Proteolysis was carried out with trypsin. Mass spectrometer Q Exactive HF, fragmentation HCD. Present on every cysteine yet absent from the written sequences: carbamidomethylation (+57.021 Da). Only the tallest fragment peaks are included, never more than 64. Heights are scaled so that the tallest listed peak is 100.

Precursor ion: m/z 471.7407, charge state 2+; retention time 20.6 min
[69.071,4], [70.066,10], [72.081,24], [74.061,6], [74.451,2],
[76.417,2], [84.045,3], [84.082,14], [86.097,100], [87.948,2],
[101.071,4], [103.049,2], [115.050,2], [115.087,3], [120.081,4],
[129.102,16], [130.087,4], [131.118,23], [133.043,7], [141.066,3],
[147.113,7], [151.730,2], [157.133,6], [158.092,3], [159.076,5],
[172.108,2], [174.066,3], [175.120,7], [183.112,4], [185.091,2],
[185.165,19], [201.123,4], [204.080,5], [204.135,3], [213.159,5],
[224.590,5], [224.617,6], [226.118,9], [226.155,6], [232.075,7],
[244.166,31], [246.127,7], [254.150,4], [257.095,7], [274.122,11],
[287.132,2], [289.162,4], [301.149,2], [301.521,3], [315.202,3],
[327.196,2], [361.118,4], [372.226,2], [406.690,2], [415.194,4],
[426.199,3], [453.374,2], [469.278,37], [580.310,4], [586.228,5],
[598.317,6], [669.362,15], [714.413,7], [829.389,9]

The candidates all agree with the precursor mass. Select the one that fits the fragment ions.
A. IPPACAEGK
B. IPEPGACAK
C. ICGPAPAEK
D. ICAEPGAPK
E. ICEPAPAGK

The answer is D.

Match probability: 99%
Annotated peaks:
immonium L/I 86.097
y5 469.278
y2 244.166
y1-H2O 129.102
y7 669.362
immonium K-NH3 84.082
b2 274.122
immonium P 70.066
int(PGA) 226.118
y8 829.389
a2 246.127
y1 147.113
immonium C(cam) 133.043
int(CA) 232.075
y2-H2O 226.155
y6 598.317
int(CA-CO) 204.080
int(CAE) 361.118
y8++ 415.194
y1-NH3 130.087
y6-H2O 580.310
immonium E-H2O 84.045
y3 315.202
y8-NH3++ 406.690
y4 372.226